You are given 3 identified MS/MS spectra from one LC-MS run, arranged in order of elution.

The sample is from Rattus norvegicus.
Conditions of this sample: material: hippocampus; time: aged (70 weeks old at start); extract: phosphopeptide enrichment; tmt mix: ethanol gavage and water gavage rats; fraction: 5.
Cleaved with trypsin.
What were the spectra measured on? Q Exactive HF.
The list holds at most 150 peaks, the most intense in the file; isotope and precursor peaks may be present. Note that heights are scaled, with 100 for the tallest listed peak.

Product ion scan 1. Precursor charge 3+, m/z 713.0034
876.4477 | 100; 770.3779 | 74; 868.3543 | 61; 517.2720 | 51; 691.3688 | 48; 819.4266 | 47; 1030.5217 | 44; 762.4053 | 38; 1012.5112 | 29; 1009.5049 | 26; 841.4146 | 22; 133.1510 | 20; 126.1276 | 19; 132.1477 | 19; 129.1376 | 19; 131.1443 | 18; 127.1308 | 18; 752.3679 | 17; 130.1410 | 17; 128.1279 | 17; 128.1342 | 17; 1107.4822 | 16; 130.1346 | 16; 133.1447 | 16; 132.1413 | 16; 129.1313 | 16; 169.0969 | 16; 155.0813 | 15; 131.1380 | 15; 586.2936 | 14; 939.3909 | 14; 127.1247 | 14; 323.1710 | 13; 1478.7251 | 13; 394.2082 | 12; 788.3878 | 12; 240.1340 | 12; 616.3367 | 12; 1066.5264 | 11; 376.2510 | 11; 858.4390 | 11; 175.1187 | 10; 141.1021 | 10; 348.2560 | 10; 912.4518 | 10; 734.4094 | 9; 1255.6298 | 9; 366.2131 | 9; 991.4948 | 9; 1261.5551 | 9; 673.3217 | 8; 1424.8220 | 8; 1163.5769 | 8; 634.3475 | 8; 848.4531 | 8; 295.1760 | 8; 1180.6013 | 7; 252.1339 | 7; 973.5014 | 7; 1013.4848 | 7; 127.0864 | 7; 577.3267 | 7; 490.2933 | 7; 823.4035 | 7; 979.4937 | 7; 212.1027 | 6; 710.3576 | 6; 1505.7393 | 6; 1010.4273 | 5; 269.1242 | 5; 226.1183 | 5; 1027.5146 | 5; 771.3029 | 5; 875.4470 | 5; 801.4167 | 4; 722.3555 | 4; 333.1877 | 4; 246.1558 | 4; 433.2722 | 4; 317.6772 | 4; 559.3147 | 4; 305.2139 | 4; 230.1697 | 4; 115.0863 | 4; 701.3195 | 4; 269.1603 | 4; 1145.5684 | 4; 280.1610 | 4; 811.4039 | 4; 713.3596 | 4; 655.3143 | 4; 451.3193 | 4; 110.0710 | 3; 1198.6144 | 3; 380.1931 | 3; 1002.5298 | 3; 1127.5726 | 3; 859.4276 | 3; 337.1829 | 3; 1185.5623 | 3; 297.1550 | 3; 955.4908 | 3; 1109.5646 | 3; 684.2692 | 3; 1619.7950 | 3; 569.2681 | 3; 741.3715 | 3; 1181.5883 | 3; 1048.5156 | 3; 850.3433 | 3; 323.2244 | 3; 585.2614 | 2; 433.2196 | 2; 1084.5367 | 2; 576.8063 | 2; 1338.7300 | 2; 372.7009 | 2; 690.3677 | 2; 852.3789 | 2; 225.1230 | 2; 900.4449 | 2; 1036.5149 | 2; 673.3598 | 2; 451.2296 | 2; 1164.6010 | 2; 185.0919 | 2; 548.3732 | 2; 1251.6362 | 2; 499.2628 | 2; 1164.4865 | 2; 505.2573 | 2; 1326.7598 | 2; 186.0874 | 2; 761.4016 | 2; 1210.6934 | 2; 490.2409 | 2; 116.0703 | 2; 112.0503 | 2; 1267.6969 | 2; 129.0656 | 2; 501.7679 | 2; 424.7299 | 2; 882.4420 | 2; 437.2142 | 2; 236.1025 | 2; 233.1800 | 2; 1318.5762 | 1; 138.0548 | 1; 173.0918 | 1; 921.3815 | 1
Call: [TMTpro]-AGGSGGAGGPGPAAPSS[Phospho]PSSAR
ID confidence: near certain, 99%
Other possibilities: nothing close
Formula: C78[13C]7H139N26[15N]2O34P | Precursor error: -1.8 ppm | Explained intensity: 82% | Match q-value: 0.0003 | Protein: ubiquitinyl hydrolase 1 (Usp31, D3ZU27) | Species: Rattus norvegicus | Neutral mass: 2135.988 Da | Order not shown by the fragments: P18-S19
Fragment assignments:
- y1, 175.1187
- y2, 246.1558
- y3, 333.1877
- y5, 517.2720
- y6, 684.2692
- y7, 771.3029
- y8, 868.3543
- y9, 939.3909
- y10, 1010.4273
- y11, 1107.4822
- y13, 1261.5551
- y14, 1318.5762
- b1, 376.2510
- b2, 433.2722
- b3, 490.2933
- b4, 577.3267
- b5, 634.3475
- b6, 691.3688
- b7, 762.4053
- b8, 819.4266
- b9, 876.4477
- b10, 973.5014
- b11, 1030.5217
- b12, 1127.5726
- b13, 1198.6144
- y5-H2O, 499.2628
- y6-H3PO4, 586.2936
- y7-H3PO4, 673.3217
- y8-H3PO4, 770.3779
- y8-H2O, 850.3433
- y9-H3PO4, 841.4146
- y9-H2O, 921.3815
- y10-H3PO4, 912.4518
- y11-H3PO4, 1009.5049
- y11-H3PO4 2+, 505.2573
- y12-H3PO4, 1066.5264
- y13-H3PO4, 1163.5769
- b4-H2O, 559.3147
- b5-H2O, 616.3367
- b6-H2O, 673.3598
- b8-H2O, 801.4167
- b9-H2O, 858.4390
- b10-H2O, 955.4908
- b11-H2O, 1012.5112
- b12-H2O, 1109.5646
- b13-H2O, 1180.6013
- b14-H2O, 1251.6362
- b18-H3PO4, 1619.7950
- a1, 348.2560
- a7, 734.4094
- a9, 848.4531
- a11, 1002.5298
- internal GP-CO, 127.0864
- internal GA, 129.0656
- internal PA-CO, 141.1021
- internal GP, 155.0813
- internal PA, 169.0969
- internal PS, 185.0919
- internal GGA, 186.0874
- internal GGP, 212.1027
- internal GPA, 226.1183
- internal PAA, 240.1340
- internal PGP, 252.1339
- internal GGPG, 269.1242
- internal GPAA, 297.1550
- internal PGPA, 323.1710
- internal PGPAA, 394.2082
- intact tag, 305.2139
- tag reporter, 126.1276
- tag reporter, 127.1247
- tag reporter, 127.1308
- tag reporter, 128.1279
- tag reporter, 128.1342
- tag reporter, 129.1313
- tag reporter, 129.1376
- tag reporter, 130.1346
- tag reporter, 130.1410
- tag reporter, 131.1380
- tag reporter, 131.1443
- tag reporter, 132.1413
- tag reporter, 132.1477
- tag reporter, 133.1447
- tag reporter, 133.1510

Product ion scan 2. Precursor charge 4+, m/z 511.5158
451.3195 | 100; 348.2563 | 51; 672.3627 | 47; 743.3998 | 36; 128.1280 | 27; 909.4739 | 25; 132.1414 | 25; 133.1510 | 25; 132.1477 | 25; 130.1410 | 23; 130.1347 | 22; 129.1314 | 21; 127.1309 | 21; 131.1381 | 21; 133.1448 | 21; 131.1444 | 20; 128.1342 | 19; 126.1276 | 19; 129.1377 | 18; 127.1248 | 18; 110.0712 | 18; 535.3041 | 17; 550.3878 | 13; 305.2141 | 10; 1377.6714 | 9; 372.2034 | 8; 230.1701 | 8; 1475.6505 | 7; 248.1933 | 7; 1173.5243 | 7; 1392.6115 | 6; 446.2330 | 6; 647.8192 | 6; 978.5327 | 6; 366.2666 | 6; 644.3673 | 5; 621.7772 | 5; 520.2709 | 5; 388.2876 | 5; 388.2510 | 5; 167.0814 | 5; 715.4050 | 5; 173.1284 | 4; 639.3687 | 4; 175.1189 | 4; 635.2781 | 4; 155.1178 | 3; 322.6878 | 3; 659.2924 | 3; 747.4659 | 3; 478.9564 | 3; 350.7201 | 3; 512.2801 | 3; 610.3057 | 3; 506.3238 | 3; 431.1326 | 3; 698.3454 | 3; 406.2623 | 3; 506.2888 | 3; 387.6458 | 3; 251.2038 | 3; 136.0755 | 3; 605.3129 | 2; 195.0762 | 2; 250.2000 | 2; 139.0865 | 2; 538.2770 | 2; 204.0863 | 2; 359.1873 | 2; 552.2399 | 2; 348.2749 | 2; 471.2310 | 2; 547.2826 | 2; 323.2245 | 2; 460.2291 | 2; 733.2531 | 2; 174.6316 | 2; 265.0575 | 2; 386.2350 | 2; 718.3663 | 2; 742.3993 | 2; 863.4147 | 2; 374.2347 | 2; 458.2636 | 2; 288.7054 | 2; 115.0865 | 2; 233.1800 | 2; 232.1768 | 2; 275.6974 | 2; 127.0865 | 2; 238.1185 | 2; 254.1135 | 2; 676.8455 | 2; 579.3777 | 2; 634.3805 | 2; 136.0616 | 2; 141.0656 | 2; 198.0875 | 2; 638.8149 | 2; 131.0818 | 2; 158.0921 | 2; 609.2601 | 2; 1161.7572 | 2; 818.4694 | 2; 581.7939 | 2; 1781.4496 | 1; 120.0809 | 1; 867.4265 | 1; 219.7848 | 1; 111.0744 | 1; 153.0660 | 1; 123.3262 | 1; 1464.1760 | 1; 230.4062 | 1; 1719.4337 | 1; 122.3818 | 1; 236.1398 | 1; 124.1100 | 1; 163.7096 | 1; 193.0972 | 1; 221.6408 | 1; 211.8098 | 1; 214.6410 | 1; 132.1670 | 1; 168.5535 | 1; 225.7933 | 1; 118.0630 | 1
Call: [TMTpro]-TEHAPS[Phospho]PSSGGTVK[TMTpro]
ID confidence: very likely, 90%
Other possibilities: [TMTpro]-TEHAPSPS[Phospho]SGGTVK[TMTpro] (long shot, 5%)
Positional isomers that this scan does not fully resolve.
Formula: C72[13C]14H142N19[15N]4O31P | Precursor error: +0.5 ppm | Explained intensity: 71% | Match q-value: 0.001 | Protein: Cyclin-dependent kinase 13 (Cdk13, A0A8I6AEX0) | Species: Rattus norvegicus | Neutral mass: 2042.034 Da | Order not shown by the fragments: P5-G11
Fragment assignments, taking the likeliest candidate:
- y1, 451.3195
- y2, 550.3878
- y2 2+, 275.6974
- b1, 406.2623
- b2, 535.3041
- b3, 672.3627
- b4, 743.3998
- b4 2+, 372.2034
- b11, 1392.6115
- y5-H2O, 747.4659
- y5-H2O 2+, 374.2347
- b6-H3PO4, 909.4739
- b8-H2O, 1173.5243
- b8-H3PO4 2+, 547.2826
- b10-H2O 2+, 659.2924
- b11-H3PO4 2+, 647.8192
- b12-H2O, 1475.6505
- b12-H3PO4 2+, 698.3454
- a3, 644.3673
- a4, 715.4050
- internal PS[Phospho], 265.0575
- imm. H, 110.0712
- intact tag, 305.2141
- tag reporter, 126.1276
- tag reporter, 127.1248
- tag reporter, 127.1309
- tag reporter, 128.1280
- tag reporter, 128.1342
- tag reporter, 129.1314
- tag reporter, 129.1377
- tag reporter, 130.1347
- tag reporter, 130.1410
- tag reporter, 131.1381
- tag reporter, 131.1444
- tag reporter, 132.1414
- tag reporter, 132.1477
- tag reporter, 133.1448
- tag reporter, 133.1510
- imm. H M+1, 111.0744

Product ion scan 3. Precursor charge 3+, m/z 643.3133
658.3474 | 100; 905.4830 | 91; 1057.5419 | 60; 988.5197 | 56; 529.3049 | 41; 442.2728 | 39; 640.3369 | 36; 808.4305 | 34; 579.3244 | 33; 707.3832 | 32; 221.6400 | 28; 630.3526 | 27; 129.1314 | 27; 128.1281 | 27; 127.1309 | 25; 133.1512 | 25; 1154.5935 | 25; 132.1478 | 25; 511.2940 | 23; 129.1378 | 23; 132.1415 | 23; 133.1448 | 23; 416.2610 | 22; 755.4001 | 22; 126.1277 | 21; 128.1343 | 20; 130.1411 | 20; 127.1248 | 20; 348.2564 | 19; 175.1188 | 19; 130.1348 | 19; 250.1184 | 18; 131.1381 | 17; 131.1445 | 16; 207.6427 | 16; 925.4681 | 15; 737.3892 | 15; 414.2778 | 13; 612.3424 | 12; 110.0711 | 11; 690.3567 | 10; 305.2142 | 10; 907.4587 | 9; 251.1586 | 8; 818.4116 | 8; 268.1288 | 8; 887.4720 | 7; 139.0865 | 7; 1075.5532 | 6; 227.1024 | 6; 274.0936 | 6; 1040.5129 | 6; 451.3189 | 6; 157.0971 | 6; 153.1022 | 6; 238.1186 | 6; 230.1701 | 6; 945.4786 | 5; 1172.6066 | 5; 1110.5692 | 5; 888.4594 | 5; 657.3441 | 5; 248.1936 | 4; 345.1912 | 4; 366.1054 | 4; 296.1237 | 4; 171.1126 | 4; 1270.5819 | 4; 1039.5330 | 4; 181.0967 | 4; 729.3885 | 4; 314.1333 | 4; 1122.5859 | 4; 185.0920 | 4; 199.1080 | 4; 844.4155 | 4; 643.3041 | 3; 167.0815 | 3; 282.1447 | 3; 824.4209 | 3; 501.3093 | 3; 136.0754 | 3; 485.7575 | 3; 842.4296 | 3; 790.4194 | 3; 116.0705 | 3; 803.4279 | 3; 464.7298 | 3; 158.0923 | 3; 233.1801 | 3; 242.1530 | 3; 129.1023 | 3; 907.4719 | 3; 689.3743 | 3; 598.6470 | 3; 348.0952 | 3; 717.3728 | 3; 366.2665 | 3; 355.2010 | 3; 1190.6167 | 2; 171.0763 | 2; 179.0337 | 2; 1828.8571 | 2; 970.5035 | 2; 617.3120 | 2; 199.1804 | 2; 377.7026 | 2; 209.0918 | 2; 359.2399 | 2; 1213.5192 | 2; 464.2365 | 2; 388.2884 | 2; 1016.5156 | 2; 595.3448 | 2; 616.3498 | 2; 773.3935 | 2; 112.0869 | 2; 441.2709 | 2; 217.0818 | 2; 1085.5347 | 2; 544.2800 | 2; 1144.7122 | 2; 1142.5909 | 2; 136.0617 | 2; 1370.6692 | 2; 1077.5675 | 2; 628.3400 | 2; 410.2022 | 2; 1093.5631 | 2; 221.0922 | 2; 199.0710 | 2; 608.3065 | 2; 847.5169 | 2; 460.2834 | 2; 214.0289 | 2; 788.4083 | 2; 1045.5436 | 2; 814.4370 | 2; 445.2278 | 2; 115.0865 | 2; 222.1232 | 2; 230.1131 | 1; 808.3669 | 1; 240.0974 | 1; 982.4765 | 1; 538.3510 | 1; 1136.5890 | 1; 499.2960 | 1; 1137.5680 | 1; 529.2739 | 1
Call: [TMTpro]-HSEPST[Phospho]PTQYGALR
ID confidence: near certain, 99%
Other possibilities: nothing close
Formula: C74[13C]7H128N21[15N]2O29P | Precursor error: +1.0 ppm | Explained intensity: 74% | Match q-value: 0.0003 | Protein: Disks large-associated protein 2 (Dlgap2, P97837) | Species: Rattus norvegicus | Neutral mass: 1926.918 Da | Order not shown by the fragments: A12-L13
Fragment assignments:
- y1, 175.1188
- y3, 359.2399
- y4, 416.2610
- y5, 579.3244
- y6, 707.3832
- y7, 808.4305
- y8, 905.4830
- y11, 1270.5819
- b1, 442.2728
- b1 2+, 221.6400
- b2, 529.3049
- b3, 658.3474
- b4, 755.4001
- b5, 842.4296
- y1-NH3, 158.0923
- y6-NH3, 690.3567
- y7-H2O, 790.4194
- y8-H2O, 887.4720
- y8-NH3, 888.4594
- y9-H3PO4, 988.5197
- y10-H3PO4, 1075.5532
- y11-H3PO4, 1172.6066
- b2-H2O, 511.2940
- b3-H2O, 640.3369
- b4-H2O, 737.3892
- b5-H2O, 824.4209
- b6-H3PO4, 925.4681
- a1, 414.2778
- a2, 501.3093
- a3, 630.3526
- a5, 814.4370
- internal PS-CO, 157.0971
- internal PS-H2O, 167.0815
- internal PT-CO, 171.1126
- internal PT-H2O, 181.0967
- internal PS, 185.0920
- internal SE-H2O, 199.0710
- internal PT, 199.1080
- internal EP-H2O, 209.0918
- internal SE, 217.0818
- internal YG, 221.0922
- internal EP, 227.1024
- internal TQ, 230.1131
- internal SEP-H2O, 296.1237
- internal SEP, 314.1333
- internal PST[Phospho]-H2O, 348.0952
- internal PST[Phospho], 366.1054
- imm. H, 110.0711
- imm. R-NH3, 112.0869
- imm. Y, 136.0754
- intact tag, 305.2142
- tag reporter, 126.1277
- tag reporter, 127.1248
- tag reporter, 127.1309
- tag reporter, 128.1281
- tag reporter, 128.1343
- tag reporter, 129.1314
- tag reporter, 129.1378
- tag reporter, 130.1348
- tag reporter, 130.1411
- tag reporter, 131.1381
- tag reporter, 131.1445
- tag reporter, 132.1415
- tag reporter, 132.1478
- tag reporter, 133.1448
- tag reporter, 133.1512